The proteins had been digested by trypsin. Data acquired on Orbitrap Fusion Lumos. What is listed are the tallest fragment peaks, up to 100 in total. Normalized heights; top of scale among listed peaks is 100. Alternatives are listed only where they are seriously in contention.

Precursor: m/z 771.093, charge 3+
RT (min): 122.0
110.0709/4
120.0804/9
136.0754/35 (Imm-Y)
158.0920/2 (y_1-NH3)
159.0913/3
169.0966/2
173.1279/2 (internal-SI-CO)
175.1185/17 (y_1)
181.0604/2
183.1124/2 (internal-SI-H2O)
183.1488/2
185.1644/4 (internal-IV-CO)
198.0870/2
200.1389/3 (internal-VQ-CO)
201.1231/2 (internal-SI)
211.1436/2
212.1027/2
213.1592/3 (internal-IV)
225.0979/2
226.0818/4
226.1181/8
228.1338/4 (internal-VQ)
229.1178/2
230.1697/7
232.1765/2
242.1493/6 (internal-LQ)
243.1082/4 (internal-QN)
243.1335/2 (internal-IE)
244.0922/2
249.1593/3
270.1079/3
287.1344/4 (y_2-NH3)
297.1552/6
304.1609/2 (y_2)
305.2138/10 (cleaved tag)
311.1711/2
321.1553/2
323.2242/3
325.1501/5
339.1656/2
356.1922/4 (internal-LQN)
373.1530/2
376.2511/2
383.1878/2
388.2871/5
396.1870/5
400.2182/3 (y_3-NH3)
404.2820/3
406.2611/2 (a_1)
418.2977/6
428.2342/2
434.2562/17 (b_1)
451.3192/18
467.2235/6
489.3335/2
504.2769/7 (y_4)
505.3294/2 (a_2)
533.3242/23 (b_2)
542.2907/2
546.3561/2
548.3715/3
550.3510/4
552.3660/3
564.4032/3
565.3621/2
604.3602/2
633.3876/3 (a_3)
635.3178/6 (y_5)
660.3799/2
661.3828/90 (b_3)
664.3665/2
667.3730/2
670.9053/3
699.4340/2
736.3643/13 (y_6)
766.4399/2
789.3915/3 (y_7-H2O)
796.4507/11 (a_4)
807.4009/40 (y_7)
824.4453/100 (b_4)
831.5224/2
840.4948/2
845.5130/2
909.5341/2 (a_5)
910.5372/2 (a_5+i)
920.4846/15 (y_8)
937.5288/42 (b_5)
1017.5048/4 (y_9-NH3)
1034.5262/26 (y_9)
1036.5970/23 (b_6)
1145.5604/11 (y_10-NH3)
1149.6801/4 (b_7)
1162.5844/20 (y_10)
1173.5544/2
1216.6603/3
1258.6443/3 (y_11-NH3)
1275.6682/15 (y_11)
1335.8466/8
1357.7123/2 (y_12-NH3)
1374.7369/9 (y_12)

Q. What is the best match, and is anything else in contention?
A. [TMTpro]-EVQYIVLQNIATMSIER (prob. 99%)